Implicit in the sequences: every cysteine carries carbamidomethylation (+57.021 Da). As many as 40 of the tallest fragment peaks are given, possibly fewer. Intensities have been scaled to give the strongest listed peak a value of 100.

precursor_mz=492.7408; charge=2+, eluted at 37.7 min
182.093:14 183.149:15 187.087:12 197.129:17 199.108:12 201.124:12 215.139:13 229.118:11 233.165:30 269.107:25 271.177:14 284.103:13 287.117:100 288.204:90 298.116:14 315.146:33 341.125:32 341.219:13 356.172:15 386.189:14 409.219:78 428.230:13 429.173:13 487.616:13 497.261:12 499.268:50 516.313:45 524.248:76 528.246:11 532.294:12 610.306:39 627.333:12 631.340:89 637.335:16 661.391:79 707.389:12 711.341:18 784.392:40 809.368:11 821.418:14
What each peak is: y2 = 287.117, y3 = 386.189, y4 = 499.268, y5 = 627.333, y2-H2O = 269.107, y5-NH3 = 610.306, b3-NH3 = 341.125, int(QLV) = 341.219, int(WQL) = 428.230
Potential peptides: {"GNWQLVMH": "near certain, 98%"}
Chemical formula: C44H65N13O11S
Calculated mass: 983.4647 Da
Error: +2.4 ppm
Intensity explained: 26%
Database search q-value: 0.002
Neutral mass: 983.467 Da

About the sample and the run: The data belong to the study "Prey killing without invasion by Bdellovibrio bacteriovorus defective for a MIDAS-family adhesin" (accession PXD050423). Proteomics of empty E. coli prey bdelloplasts left after predation by a Bdellovibrio bacteriovorus mutant lacking the MIDAS adhesin gene bd0875. The aim was to show that predator proteins secreted during failed invasion remain in the dead prey. A single enriched sample was analysed. The sample: organism: Escherichia coli prey with Bdellovibrio bacteriovorus predator; strain: B. bacteriovorus HD100 Δbd0875 on E. coli S17-1; material: empty bdelloplasts enriched by Percoll gradient; genotype: predator deletion of bd0875 (MIDAS adhesin). The peptides result from digestion with trypsin. Instrument: Q Exactive (fragmentation by HCD).